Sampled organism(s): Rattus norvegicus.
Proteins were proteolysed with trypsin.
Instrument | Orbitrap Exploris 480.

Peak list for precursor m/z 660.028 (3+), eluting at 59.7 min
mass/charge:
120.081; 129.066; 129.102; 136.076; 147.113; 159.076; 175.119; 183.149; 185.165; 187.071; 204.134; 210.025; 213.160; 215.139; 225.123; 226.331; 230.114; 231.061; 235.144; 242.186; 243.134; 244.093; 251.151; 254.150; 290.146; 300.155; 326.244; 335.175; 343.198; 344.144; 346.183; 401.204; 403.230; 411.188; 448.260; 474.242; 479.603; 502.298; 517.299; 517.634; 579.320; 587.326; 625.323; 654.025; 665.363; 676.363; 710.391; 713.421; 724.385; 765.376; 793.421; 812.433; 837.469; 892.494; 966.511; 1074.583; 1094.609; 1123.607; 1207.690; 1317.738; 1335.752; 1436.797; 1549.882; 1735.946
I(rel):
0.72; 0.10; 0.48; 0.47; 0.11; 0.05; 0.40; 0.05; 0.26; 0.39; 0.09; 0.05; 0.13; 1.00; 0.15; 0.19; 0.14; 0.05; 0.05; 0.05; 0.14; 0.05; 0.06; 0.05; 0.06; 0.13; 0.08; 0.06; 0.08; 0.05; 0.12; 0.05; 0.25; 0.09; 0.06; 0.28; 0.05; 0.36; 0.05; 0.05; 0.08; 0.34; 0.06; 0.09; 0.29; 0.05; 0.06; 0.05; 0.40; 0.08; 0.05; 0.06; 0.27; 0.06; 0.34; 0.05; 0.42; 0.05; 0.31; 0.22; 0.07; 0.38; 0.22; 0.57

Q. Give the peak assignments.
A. 175.12 is y1 +R; 346.18 is y3 +GN; 474.24 is y4 +Q; 587.33 is y5 +I; 724.39 is y6 +H; 837.47 is y7 +L; 966.51 is y8 +E; 1094.61 is y9 +K; 1207.69 is y10 +L; 1335.75 is y11 +Q; 1436.80 is y12 +T; 1549.88 is y13 +L; 1735.95 is y15 +GE; 579.32 is y15+++; 243.13 is b2 +EI; 300.16 is b3 +G; 1317.74 is y11-H2O; 710.39 is y12-NH3++; 225.12 is b2-H2O; 411.19 is b4-H2O; 625.32 is b6-H2O; 1123.61 is b10-H2O; 215.14 is a2; 654.03 is precursor-H2O+++; 159.08 is int. GE-CO; 187.07 is int. GE; 230.11 is int. TQ; 242.19 is int. LK; 251.15 is int. LH; 343.20 is int. LTQ; 401.20 is int. GELT

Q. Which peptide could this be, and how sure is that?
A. EIGELTQLKELHIQGNR (99%)
Probably co-isolated: LVKEGEHVIDQGDDGDNFYVIDR [z=4] - 213.16 is b2; 290.15 is y2; 403.23 is y3; 502.30 is y4; 665.36 is y5; 793.42 is b7; 812.43 is y6; 892.49 is b8